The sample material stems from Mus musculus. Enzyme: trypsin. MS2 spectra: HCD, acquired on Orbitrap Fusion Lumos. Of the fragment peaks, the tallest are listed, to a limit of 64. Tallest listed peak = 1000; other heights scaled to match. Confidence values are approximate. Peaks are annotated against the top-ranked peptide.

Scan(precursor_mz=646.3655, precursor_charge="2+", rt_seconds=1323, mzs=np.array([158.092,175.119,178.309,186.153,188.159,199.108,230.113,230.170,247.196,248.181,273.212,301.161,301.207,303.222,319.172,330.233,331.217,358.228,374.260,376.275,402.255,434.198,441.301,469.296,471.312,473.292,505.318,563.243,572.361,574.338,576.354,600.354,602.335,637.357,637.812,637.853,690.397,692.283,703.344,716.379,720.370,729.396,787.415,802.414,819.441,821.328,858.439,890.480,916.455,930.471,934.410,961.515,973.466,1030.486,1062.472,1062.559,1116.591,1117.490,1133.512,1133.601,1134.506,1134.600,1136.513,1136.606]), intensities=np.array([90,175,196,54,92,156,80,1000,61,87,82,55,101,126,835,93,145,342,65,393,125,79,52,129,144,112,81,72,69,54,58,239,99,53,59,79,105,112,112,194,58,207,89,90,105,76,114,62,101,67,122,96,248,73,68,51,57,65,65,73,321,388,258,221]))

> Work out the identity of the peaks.
y1 +K(tmt) = 376.275 | y2 +E = 505.318 | y3 +A = 576.354 | y4 +N = 690.397 | y5 +E = 819.441 | y6 +A = 890.480 | y7 +A = 961.515 | b1 +(tmt)-T = 331.217 | b2 +A = 402.255 | b3 +A = 473.292 | b4 +E = 602.335 | b5 +N = 716.379 | b6 +A = 787.415 | b7 +E = 916.455 | y5-NH3 = 802.414 | a1 = 303.222 | a2 = 374.260 | a4 = 574.338 | precursor-H2O++ = 637.357 | precursor-NH3++ = 637.853 | intact tag = 230.170

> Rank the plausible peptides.
(tmt)-TAAENAEK(tmt)
ID confidence: 0.99